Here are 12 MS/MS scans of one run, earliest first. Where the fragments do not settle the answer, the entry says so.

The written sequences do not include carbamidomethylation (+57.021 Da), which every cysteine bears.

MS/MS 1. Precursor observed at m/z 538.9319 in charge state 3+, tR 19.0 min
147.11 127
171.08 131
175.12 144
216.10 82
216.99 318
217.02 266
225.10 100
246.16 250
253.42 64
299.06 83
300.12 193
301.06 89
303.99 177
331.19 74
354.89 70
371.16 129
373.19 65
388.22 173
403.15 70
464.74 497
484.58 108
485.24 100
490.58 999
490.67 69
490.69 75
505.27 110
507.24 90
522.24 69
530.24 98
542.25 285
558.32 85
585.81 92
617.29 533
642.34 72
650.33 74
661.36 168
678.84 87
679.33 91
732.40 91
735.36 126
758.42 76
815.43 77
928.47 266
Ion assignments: no assignments
Best candidate: unassigned
Observed mass: 1613.774 Da

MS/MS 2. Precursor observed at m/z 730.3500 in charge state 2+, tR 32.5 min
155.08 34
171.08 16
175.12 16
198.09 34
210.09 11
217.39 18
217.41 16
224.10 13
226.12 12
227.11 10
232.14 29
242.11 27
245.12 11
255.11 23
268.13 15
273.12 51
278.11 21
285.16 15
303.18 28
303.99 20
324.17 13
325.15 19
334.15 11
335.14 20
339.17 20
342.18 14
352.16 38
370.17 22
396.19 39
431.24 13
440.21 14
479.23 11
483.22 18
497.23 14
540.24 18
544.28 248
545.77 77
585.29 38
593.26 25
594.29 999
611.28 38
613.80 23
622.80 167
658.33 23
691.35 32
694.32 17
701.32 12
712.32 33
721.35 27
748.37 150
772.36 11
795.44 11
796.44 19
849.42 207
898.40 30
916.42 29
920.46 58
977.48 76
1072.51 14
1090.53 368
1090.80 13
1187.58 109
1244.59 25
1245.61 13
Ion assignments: no assignments
Best candidate: no reliable match
Observed mass: 1458.685 Da

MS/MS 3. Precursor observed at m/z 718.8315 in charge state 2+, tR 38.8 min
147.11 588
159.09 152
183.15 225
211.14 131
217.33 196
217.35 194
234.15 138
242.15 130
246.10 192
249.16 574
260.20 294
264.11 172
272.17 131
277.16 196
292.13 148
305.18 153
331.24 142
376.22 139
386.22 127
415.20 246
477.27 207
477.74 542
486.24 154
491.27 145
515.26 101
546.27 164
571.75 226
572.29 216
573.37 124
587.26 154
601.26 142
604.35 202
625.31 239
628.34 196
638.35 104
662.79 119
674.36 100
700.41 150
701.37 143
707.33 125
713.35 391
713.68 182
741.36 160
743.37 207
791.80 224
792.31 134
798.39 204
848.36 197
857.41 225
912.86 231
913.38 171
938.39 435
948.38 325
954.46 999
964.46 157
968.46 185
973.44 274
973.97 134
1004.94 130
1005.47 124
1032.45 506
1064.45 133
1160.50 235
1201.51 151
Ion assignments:
| m/z | ion |
|---|---|
| 147.11 | y1+ +K |
| 260.20 | y2+ +L |
| 638.35 | y5+ +SQY |
| 798.39 | y6+ +C |
| 1032.45 | y8+ +SM(ox) |
| 1160.50 | y9+ +Q |
| 277.16 | b2+ +LY |
| 968.46 | y8-CH4SO+ |
| 571.75 | y9-H2O++ |
| 249.16 | a2+ |
Best candidate: LYQSM(ox)CSQYLK (fair)
Observed mass: 1435.648 Da

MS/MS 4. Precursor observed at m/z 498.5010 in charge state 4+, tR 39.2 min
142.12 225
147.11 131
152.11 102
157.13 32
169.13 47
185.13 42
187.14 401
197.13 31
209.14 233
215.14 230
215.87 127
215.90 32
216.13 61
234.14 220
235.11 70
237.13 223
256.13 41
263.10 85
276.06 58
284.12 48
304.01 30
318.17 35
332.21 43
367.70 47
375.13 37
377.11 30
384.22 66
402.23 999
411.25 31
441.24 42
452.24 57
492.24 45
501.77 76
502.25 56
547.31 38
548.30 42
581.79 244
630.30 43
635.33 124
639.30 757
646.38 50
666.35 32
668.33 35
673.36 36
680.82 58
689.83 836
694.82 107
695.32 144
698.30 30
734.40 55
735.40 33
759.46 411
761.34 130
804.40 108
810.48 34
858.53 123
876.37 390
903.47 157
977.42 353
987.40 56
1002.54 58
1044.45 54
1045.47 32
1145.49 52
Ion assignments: no assignments
Best candidate: unidentified
Observed mass: 1989.975 Da
A peptide near this m/z would explain some peaks: LTDCVVMRDPASK, charge 3, m/z 497.91; its peaks: y1+ 147.11, b2+ 215.14, y2+ 234.14, y4+ 402.23, y6+ 673.36, y7+ 804.40, y8+ 903.47, y9+ 1002.54

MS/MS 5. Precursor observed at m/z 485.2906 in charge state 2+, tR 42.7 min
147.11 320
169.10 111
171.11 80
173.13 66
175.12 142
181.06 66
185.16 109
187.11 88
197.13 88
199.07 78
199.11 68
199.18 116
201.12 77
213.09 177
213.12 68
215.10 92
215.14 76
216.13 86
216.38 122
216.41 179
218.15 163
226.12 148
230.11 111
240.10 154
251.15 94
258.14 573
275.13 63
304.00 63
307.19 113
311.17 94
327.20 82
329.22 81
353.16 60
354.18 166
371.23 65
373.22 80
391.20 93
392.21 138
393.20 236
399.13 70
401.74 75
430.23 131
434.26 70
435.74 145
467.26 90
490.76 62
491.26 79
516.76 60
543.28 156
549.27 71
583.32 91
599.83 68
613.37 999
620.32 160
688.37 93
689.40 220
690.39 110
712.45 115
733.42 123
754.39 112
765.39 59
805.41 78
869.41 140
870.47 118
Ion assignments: no assignments
Best candidate: unknown
Observed mass: 968.567 Da

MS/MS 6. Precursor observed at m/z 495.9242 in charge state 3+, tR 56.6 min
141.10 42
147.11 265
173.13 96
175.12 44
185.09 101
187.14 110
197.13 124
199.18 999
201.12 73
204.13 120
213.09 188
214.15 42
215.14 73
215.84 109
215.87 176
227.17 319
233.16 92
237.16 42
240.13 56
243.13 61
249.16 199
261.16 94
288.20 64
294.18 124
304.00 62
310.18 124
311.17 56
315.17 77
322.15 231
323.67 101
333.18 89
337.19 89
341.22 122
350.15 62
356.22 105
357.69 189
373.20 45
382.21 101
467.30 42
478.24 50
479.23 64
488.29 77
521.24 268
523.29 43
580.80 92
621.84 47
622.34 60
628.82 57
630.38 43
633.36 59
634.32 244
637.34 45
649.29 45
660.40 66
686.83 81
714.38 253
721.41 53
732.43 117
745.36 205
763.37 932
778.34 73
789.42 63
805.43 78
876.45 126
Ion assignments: no assignments
Best candidate: no peptide assigned
Observed mass: 1484.751 Da
A peptide near this m/z would explain some peaks: LIELGMEGK, charge 2, m/z 495.27; its peaks: y1+ 147.11, y2+ 204.13, b2+ 227.17, y3+ 333.18, b3+ 356.22, y5+ 521.24, y6+ 634.32, y7+ 763.37, y8+ 876.45

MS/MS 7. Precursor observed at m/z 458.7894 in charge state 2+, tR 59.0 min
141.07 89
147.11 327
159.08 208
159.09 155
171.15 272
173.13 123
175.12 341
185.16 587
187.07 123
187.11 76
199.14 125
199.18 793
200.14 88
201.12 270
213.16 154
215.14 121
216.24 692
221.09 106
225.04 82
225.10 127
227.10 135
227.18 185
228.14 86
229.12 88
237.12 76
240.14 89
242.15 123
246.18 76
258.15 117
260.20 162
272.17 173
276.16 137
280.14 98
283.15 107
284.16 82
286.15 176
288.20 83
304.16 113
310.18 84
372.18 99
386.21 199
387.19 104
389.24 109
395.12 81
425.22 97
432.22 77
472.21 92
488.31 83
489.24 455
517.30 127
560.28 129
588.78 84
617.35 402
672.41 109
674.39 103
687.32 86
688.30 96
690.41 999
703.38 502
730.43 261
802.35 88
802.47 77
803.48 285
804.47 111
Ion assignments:
| m/z | ion |
|---|---|
| 147.11 | y1+ +K |
| 276.16 | y2+ +E |
| 389.24 | y3+ +L |
| 690.41 | y6+ +TSI |
| 803.48 | y7+ +I |
| 227.18 | b2+ +II |
| 258.15 | y2-H2O+ |
| 199.18 | a2+ |
Best candidate: IITSILEK (fair)
Observed mass: 915.564 Da

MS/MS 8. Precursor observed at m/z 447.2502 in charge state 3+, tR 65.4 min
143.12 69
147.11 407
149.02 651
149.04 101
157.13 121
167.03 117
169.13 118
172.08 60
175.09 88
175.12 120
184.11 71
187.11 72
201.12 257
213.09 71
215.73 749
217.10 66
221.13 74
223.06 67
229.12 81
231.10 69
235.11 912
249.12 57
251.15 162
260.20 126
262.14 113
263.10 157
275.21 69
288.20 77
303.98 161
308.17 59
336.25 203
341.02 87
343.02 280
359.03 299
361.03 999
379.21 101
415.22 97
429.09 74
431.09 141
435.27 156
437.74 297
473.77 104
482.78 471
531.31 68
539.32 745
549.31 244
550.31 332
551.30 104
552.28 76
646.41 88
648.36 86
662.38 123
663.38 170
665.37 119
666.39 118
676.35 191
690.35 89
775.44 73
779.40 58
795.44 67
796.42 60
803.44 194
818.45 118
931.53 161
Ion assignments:
| m/z | ion |
|---|---|
| 147.11 | y1+ +K |
| 275.21 | y2+ +K |
| 482.78 | y8++ |
| 539.32 | y9++ +I |
| 263.10 | b2+ +DF |
| 235.11 | a2+ |
Best candidate: DFISRFEGLKK (tentative)
Observed mass: 1338.729 Da

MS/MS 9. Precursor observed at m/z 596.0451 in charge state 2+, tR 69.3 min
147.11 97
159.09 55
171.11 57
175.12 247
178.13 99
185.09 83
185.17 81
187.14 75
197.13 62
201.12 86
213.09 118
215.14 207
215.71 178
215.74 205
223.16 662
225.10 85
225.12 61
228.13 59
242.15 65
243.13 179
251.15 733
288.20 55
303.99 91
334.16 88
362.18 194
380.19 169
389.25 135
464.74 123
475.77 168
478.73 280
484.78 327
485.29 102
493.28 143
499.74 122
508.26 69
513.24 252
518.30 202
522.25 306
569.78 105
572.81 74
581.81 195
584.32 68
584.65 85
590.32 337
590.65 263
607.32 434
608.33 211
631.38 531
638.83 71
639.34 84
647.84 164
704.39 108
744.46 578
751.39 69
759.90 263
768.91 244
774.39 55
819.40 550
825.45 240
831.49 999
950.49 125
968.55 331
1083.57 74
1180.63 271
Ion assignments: no assignments
Best candidate: not identified
Observed mass: 1190.076 Da
A peptide near this m/z would explain some peaks: HLEINPDHSIIETLR, charge 3, m/z 596.32; its peaks: y1+ 175.12, b2+ 251.15, y2+ 288.20, b3+ 380.19, y3+ 389.25, b4+ 493.28, y4+ 518.30, b5+ 607.32, y5+ 631.38, y6+ 744.46, b7+ 819.40, y7+ 831.49, y8+ 968.55, y10+ 1180.63

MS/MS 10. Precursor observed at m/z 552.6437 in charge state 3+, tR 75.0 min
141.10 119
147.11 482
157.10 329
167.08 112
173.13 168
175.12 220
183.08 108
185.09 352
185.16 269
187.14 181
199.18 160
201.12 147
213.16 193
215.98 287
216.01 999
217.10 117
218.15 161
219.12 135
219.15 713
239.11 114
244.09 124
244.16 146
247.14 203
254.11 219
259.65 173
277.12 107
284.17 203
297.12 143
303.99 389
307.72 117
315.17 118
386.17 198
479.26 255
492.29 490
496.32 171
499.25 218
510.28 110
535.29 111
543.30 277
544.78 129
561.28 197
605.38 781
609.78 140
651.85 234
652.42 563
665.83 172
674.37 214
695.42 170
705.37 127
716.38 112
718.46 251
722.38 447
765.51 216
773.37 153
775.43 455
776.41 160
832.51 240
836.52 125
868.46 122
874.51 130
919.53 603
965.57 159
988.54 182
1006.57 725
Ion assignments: no assignments
Best candidate: unknown
Observed mass: 1654.909 Da

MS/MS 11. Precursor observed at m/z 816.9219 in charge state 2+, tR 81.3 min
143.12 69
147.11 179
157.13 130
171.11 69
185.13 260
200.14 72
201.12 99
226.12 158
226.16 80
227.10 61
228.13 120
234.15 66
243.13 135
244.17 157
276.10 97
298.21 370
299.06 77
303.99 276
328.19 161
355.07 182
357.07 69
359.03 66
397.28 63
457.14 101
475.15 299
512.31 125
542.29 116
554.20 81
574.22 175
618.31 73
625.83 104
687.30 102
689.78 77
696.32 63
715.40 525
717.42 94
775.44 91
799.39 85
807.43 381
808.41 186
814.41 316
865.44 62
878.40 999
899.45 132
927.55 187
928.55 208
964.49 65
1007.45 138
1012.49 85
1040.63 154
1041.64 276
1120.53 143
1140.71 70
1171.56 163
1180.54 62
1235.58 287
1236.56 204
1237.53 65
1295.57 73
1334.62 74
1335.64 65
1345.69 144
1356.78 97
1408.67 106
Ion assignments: no assignments
Best candidate: none found
Observed mass: 1631.829 Da
A peptide near this m/z would explain some peaks: AILVDLEPGTM(ox)DSVR, charge 2, m/z 816.42; its peaks: b2+ 185.13, b3+ 298.21, b4+ 397.28, b5+ 512.31, y8+ 878.40, y9+ 1007.45, y10+ 1120.53, y12+ 1334.62

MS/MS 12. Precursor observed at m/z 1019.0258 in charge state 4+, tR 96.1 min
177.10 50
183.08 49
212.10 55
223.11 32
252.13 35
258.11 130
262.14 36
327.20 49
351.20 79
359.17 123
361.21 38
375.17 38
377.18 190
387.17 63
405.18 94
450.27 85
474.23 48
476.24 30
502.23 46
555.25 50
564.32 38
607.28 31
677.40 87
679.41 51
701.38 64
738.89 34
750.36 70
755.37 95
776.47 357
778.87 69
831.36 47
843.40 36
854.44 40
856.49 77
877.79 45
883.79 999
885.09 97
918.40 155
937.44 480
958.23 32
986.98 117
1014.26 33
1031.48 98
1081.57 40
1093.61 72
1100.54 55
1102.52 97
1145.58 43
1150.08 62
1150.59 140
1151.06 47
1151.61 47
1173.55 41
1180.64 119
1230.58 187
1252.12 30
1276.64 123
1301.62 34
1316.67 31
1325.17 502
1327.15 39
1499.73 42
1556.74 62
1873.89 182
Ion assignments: no assignments
Best candidate: no confident match
Observed mass: 4072.074 Da
A peptide near this m/z would explain some peaks: EAGFPPGVVNIVPGYGPTAGAAISSHMDVDK, charge 3, m/z 1018.51; its peaks: b3+ 258.11, y2+ 262.14, y3+ 361.21, b4+ 405.18, y4+ 476.24, b5+ 502.23, y5+ 607.28, b8+ 755.37, y7+ 831.36, b9+ 854.44, y8+ 918.40, y9+ 1031.48, b11+ 1081.57, y10+ 1102.52, y11+ 1173.55, b12+ 1180.64, y12+ 1230.58, y13+ 1301.62, y15+ 1499.73, y16+ 1556.74, y19+ 1873.89

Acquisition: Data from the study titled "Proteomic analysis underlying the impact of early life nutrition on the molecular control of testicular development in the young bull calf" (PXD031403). The sample analysed here came from Bos taurus. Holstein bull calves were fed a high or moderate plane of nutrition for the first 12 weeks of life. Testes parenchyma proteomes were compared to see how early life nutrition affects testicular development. Testis tissue homogenized, digested with PreOmics iST kit; label-free DDA on Q Exactive HF-X with M-Class UPLC, C18 column, 85 min gradient. Sample conditions: material: testes parenchyma. Proteins were digested with trypsin. Peptide fragmentation: HCD.